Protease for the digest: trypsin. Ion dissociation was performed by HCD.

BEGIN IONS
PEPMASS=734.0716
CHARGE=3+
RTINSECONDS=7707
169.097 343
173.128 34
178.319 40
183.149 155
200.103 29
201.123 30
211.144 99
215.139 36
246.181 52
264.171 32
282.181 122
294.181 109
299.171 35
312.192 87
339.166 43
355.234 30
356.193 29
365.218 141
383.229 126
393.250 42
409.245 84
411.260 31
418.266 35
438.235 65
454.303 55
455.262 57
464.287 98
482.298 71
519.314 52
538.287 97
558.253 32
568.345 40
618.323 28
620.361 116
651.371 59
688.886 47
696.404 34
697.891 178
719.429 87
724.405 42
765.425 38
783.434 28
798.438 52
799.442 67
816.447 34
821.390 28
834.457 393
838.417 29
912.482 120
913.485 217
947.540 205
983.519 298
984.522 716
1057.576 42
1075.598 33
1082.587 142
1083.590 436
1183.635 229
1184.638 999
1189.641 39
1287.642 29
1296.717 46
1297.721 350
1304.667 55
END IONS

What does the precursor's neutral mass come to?
Applying (m/z − 1.00728) × 3 yields 2199.193 Da.

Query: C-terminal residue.
K (lysine).

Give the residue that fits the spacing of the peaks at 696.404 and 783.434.
Observed 87.030, residue mass 87.032, matched to serine (S).

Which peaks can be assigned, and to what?
mz,ion
418.266,y4
519.314,y5 +T
620.361,y6 +T
719.429,y7 +V
834.457,y8 +D
947.540,y9 +I
1075.598,y10 +Q
1189.641,y11 +N
1304.667,y12 +D
200.103,b2 +QA
299.171,b3 +V
356.193,b4 +G
455.262,b5 +V
568.345,b6 +L
696.404,b7 +Q
783.434,b8 +S
201.123,y4-NH3²⁺
816.447,y8-H2O
1287.642,y12-NH3
339.166,b4-NH3
438.235,b5-NH3
765.425,b8-H2O

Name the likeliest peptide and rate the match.
QAVGVLQSLDNQIDVTTGTLK, 90%

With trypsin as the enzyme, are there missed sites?
No missed cleavages.

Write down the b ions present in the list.
b2, b3, b4, b5, b6, b7 and b8.